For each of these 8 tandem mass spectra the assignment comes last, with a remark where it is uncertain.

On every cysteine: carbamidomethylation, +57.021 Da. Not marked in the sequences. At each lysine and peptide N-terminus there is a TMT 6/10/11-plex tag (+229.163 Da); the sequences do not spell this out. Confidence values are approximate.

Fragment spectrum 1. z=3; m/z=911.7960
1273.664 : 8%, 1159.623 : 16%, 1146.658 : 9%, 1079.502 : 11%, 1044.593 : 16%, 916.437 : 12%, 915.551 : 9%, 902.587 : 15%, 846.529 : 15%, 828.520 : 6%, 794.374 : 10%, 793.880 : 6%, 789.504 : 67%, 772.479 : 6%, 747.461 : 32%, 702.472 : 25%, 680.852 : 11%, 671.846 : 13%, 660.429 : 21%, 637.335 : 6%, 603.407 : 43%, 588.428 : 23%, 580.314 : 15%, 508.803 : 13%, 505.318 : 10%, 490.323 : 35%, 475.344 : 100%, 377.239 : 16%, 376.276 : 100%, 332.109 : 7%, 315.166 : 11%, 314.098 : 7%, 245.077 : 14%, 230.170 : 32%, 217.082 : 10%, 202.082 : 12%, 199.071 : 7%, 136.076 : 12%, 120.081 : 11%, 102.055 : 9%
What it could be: {"FIIGSVS[Phospho]EDNSEDEISNLVK": "99%"}
Modifications: phosphorylation on S7; Intensity explained: 85%; Measured neutral mass: 2732.366 Da
Explained peaks:
102.055,E immonium
120.081,F immonium
199.071,internal SE-H2O
202.082,internal NS
217.082,internal SE
230.170,whole tag
245.077,internal ED
314.098,internal SED-H2O
315.166,internal ISN
332.109,internal SED
376.276,y1
377.239,b1
475.344,y2
490.323,b2
588.428,y3
603.407,b3
660.429,b4
702.472,y4
747.461,b5
772.479,y5-NH3
789.504,y5
828.520,b6-H2O
846.529,b6
902.587,y6
915.551,b7-H3PO4
1044.593,b8-H3PO4
1146.658,y8
1159.623,b9-H3PO4
1273.664,b10-H3PO4

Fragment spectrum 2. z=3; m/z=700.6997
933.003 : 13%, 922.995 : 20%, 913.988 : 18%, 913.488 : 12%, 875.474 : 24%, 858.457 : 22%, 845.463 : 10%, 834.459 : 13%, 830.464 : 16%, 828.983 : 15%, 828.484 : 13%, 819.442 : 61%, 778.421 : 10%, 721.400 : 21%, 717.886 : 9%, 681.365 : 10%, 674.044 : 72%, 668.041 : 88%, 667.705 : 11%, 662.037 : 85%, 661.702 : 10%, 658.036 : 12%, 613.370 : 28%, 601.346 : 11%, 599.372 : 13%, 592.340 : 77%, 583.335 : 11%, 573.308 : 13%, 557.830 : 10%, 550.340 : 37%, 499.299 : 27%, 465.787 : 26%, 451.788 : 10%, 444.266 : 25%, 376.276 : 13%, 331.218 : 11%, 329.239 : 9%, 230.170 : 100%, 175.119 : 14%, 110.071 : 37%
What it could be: {"VDEKPSS[Phospho]PGDSSK": "95%"}
Modifications: phosphorylation on S7; Intensity explained: 44%; Measured neutral mass: 2099.077 Da
Explained peaks:
230.170,whole tag
329.239,b1
376.276,y1
444.266,b2
465.787,b4^2
550.340,y3
557.830,b6^2
573.308,b3
592.340,b7-H3PO4^2
668.041,precursor-H3PO4^3
819.442,y6

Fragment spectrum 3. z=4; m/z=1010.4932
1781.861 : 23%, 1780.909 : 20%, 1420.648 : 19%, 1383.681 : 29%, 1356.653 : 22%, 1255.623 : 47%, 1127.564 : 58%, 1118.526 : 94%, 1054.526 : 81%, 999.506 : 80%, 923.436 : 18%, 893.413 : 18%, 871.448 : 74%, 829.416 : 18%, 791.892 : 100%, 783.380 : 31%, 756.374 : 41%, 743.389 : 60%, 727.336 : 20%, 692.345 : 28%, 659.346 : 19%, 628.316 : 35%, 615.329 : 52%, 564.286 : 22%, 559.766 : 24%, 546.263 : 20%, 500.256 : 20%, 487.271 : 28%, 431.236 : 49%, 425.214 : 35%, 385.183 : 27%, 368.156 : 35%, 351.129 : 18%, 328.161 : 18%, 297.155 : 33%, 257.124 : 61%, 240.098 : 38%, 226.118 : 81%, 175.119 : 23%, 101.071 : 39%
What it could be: {"QEQQQQQQQQAAAVAAASAPQAQSSQPQSM[Oxidation]LDQQR": "90%"}
Modifications: oxidation on M30; Intensity explained: 71%; Measured neutral mass: 4037.944 Da
Explained peaks:
101.071,Q immonium
175.119,y1
226.118,internal PQ
257.124,internal QQ
297.155,internal APQ
328.161,internal QQA
385.183,internal QQQ
425.214,internal PQAQ
431.236,y3
487.271,b2
546.263,y4
559.766,y9^2
615.329,b3
659.346,y5
743.389,b4
829.416,y7-CH4SO
871.448,b5
893.413,y7
999.506,b6
1054.526,y9-CH4SO
1118.526,y9
1127.564,b7
1255.623,b8
1356.653,y12-CH4SO
1383.681,b9
1420.648,y12

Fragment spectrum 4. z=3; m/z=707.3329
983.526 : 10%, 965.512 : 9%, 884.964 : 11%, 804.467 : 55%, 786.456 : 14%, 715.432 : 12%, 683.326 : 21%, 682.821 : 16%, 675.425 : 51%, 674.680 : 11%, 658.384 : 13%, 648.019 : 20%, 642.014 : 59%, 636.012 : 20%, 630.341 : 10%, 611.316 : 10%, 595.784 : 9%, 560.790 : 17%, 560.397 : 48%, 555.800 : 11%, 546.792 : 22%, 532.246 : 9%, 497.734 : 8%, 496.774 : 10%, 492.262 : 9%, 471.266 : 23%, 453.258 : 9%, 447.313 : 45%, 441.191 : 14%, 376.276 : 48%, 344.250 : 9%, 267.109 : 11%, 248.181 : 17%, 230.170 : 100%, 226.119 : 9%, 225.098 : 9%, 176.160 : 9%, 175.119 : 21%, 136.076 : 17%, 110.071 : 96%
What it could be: {"RS[Phospho]SDGS[Phospho]LSHEDLAK": "40%", "RSS[Phospho]DGS[Phospho]LSHEDLAK": "35%", "RS[Phospho]S[Phospho]DGSLSHEDLAK": "25%"}
Same sequence; the site is what is uncertain.
Measured neutral mass: 2118.977 Da
Explained peaks under the best match:
110.071,H immonium
225.098,internal SH
230.170,whole tag
267.109,internal HE
376.276,y1
441.191,b6-H3PO4^2
447.313,y2
471.266,y6^2
497.734,b7-H3PO4^2
560.397,y3
674.680,precursor-H3PO4^3
675.425,y4
786.456,y5-H2O
804.467,y5

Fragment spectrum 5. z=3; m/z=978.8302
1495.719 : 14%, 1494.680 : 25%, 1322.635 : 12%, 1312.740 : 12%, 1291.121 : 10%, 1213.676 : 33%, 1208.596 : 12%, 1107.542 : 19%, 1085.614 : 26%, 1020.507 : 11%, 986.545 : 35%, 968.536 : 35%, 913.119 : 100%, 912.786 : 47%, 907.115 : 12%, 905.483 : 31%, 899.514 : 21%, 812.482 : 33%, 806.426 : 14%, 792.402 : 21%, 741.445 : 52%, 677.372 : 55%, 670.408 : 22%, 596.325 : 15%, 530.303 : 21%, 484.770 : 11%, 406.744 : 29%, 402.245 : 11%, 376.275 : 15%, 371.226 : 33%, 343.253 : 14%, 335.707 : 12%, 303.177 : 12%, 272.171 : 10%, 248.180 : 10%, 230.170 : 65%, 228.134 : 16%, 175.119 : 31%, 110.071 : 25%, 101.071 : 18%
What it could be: {"IGVGGGAASSVQVQGDNTSDLDFGAVQR": "99%"}
Modifications: only the fixed ones; Intensity explained: 64%; Measured neutral mass: 2933.469 Da
Explained peaks:
101.071,Q immonium
175.119,y1
228.134,internal VQ
230.170,whole tag
303.177,y2
343.253,b1
402.245,y3
530.303,y5
670.408,b6
677.372,y6
741.445,b7
792.402,y7
812.482,b8
899.514,b9
905.483,y8
968.536,b10-H2O
986.545,b10
1020.507,y9
1085.614,b11
1107.542,y10
1208.596,y11
1213.676,b12
1312.740,b13
1322.635,y12
1494.680,y14

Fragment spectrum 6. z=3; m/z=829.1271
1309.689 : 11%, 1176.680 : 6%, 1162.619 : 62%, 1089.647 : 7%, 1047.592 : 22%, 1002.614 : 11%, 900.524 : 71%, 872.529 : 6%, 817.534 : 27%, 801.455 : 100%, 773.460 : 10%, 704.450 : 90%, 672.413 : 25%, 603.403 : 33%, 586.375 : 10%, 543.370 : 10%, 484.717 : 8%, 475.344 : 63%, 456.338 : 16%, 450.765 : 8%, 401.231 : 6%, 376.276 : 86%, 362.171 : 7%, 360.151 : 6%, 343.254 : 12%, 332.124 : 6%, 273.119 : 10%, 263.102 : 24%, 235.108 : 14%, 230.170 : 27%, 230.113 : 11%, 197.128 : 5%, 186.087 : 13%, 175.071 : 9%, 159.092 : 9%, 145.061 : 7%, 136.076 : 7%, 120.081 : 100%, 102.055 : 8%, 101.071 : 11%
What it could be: {"LLSEEVFDFSSGQITQVK": "99%"}
Modifications: only the fixed ones; Intensity explained: 95%; Measured neutral mass: 2484.359 Da
Explained peaks:
101.071,Q immonium
102.055,E immonium
120.081,F immonium
145.061,internal SG
175.071,internal SS
186.087,internal GQ
230.113,internal TQ
230.170,whole tag
235.108,internal FS
263.102,internal FD
273.119,internal SGQ
343.254,b1
360.151,internal SSGQ
362.171,internal VFD
376.276,y1
456.338,b2
475.344,y2
543.370,b3
586.375,y3-NH3
603.403,y3
672.413,b4
704.450,y4
773.460,a5
801.455,b5
817.534,y5
872.529,a6
900.524,b6
1002.614,y7
1047.592,b7
1089.647,y8
1162.619,b8
1176.680,y9
1309.689,b9

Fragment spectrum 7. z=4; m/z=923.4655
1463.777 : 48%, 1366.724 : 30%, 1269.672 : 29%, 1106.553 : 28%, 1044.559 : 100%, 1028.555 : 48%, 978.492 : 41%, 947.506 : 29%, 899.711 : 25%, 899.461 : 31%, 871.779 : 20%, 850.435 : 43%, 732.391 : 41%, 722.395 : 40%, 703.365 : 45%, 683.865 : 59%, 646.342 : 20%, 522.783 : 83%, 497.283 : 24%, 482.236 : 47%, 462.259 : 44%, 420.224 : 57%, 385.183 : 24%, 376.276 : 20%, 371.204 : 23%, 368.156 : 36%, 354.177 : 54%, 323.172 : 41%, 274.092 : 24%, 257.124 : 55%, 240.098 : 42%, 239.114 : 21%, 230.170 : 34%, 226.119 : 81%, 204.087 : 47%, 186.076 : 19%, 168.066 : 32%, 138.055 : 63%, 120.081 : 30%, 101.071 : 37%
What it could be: {"MTPSGFQQQQQQQPQQQPPPQPPQPQPQPR": "90%"}
Modifications: only the fixed ones; Intensity explained: 72%; Measured neutral mass: 3689.833 Da
Explained peaks:
101.071,Q immonium
120.081,F immonium
226.119,internal QP
230.170,whole tag
257.124,internal QQ
323.172,internal QPP
354.177,internal QQP
385.183,internal QQQ
420.224,internal QPPP
462.259,b2
482.236,internal QQQP
497.283,y4
522.783,y9^2
646.342,b4
683.865,y12^2
703.365,b5
722.395,y6
732.391,y13^2
850.435,b6
947.506,y8
978.492,b7
1044.559,y9
1106.553,b8
1269.672,y11
1366.724,y12
1463.777,y13

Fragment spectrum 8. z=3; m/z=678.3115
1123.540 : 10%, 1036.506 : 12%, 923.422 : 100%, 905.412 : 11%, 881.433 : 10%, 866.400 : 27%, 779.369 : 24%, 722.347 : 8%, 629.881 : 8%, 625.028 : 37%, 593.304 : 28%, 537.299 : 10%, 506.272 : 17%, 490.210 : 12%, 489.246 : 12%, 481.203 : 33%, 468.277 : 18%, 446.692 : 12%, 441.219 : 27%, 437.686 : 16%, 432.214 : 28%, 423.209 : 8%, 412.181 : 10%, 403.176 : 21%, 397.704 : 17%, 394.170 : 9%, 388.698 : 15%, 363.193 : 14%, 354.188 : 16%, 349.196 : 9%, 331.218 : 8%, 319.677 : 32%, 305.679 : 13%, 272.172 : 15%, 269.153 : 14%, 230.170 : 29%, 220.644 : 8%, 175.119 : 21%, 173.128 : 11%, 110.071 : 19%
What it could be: {"THS[Phospho]TSSSIGSGESPFSR": "95%"}
Modifications: phosphorylation on S3; Intensity explained: 63%; Measured neutral mass: 2031.913 Da
Explained peaks:
110.071,H immonium
175.119,y1
230.170,whole tag
269.153,b3-H3PO4^2
319.677,b4-H3PO4^2
331.218,b1
363.193,b5-H3PO4^2
403.176,b5-H2O^2
412.181,b5^2
446.692,b6-H2O^2
468.277,b2
489.246,y4-NH3
490.210,b7-H2O^2
506.272,y4
537.299,b3-H3PO4
593.304,y5
722.347,y6
779.369,y7
866.400,y8
905.412,y9-H2O
923.422,y9
1036.506,y10
1123.540,y11

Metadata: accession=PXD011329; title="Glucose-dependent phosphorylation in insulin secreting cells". Material from Rattus norvegicus was analysed. Cleaved with trypsin. Instrument | LTQ Orbitrap Elite.